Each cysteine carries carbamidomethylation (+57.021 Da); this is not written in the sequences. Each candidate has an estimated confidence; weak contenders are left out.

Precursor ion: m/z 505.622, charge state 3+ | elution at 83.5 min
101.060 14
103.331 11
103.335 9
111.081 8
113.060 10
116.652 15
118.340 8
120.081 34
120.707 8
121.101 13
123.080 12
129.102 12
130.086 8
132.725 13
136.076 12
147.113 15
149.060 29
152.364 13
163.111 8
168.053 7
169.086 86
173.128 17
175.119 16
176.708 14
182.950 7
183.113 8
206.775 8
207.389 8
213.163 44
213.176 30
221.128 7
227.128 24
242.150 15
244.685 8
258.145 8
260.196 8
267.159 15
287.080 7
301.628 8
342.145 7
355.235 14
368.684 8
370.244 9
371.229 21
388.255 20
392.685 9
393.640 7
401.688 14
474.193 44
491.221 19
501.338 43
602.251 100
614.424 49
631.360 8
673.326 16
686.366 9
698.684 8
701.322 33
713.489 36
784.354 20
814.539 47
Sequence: DRSDQVTVILQIK
Confidence in the match: near certain, 99%
Modifications: none; Bonds covered: 9 of 12; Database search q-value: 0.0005; Source protein: Protocadherin fat-like protein (M1SUQ8); Protein's organism: Stylophora pistillata; Measured neutral mass: 1513.844 Da
Labelled peaks: {"129.102": "y1-H2O", "130.086": "y1-NH3", "147.113": "y1", "242.150": "internal-LQ", "260.196": "y2", "301.628": "b5^2", "355.235": "internal-ILQ", "370.244": "y3-H2O", "371.229": "y3-NH3", "388.255": "y3", "392.685": "b7-H2O^2", "401.688": "b7^2", "474.193": "b4", "501.338": "y4", "602.251": "b5", "614.424": "y5", "673.326": "a6", "701.322": "b6", "713.489": "y6", "784.354": "b7-H2O", "814.539": "y7"}

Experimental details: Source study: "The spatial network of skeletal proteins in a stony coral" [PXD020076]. The sample is from Stylophora pistillata. Protease used: trypsin. Analysis was carried out on Q Exactive HF.